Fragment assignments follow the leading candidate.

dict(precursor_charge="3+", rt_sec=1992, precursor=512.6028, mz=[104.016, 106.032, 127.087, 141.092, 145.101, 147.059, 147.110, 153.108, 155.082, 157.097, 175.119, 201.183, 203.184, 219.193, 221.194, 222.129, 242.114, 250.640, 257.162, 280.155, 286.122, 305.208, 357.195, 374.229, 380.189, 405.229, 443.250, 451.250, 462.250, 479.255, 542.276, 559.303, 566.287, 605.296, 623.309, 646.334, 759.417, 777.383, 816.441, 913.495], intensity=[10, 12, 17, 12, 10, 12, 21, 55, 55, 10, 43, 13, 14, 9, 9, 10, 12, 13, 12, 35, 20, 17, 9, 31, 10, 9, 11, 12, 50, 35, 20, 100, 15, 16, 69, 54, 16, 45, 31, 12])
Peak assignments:
- y5+, 559.303
- b3+, 623.309
- int. GP, 155.082
- y6+, 646.334
- y4+, 462.250
- b5+, 777.383
- y1+, 175.119
- y5++, 280.155
- b1+, 479.255
- y8+, 816.441
- int. PGM, 286.122
- y5-NH3+, 542.276
- int. GP-CO, 127.087
- b3-H2O+, 605.296
- y7+, 759.417
- b2+, 566.287
- y9+, 913.495
- int. SGP, 242.114
- y2-NH3+, 257.162
- y3+, 405.229
Assignment: [iTRAQ8plex]-C[Propionamide]SGPGLSPGMVR
Confidence: 90%
Chemical formula: C57[13C]7H110N19[15N]O19S2
Calculated mass: 1534.7903 Da
Share of listed intensity explained: 69%
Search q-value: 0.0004
Neutral mass: 1534.787 Da

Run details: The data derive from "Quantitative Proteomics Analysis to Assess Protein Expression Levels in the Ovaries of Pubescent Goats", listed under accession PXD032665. Material from Capra hircus was analysed. The sample: strain: Anhui white goat; material: ovary; itraq mix: prepubertal and pubertal ovaries. The digesting enzyme was trypsin. Tandem mass spectra were obtained on Q Exactive HF.